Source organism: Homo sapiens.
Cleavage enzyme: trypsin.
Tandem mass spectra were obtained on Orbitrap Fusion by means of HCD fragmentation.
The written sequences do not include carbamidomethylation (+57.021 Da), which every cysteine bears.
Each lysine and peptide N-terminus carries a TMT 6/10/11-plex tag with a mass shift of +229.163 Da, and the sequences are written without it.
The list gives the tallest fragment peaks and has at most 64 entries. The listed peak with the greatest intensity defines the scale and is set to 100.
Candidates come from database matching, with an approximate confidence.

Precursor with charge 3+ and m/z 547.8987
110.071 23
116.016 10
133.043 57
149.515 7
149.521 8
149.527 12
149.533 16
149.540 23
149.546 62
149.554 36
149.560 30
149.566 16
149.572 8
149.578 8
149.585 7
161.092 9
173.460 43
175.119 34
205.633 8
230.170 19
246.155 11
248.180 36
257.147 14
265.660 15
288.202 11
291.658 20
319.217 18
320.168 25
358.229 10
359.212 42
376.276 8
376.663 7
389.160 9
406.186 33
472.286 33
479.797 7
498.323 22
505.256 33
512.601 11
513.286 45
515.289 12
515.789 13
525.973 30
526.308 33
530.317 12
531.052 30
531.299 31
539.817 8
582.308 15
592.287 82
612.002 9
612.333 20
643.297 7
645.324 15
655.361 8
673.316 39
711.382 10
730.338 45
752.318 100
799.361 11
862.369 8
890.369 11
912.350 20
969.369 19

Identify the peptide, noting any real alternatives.
EPGCGCCSVCAR, 0.99

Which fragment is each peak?
y6 at 752.32 | y5 at 592.29 | imm. C(cam) at 133.04 | b3 at 513.29 | b5 at 730.34 | b1 at 359.21 | b4 at 673.32 | y1 at 175.12 | y3 at 406.19 | y4 at 505.26 | y7 at 912.35 | y8 at 969.37 | cleaved tag at 230.17 | a4 at 645.32 | y2 at 246.16 | b6 at 890.37 | y3-17 at 389.16 | a6 at 862.37 | y6^2+ at 376.66

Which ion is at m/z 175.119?
Identity of m/z 175.119: y1 - the last residue (R), charge 1+.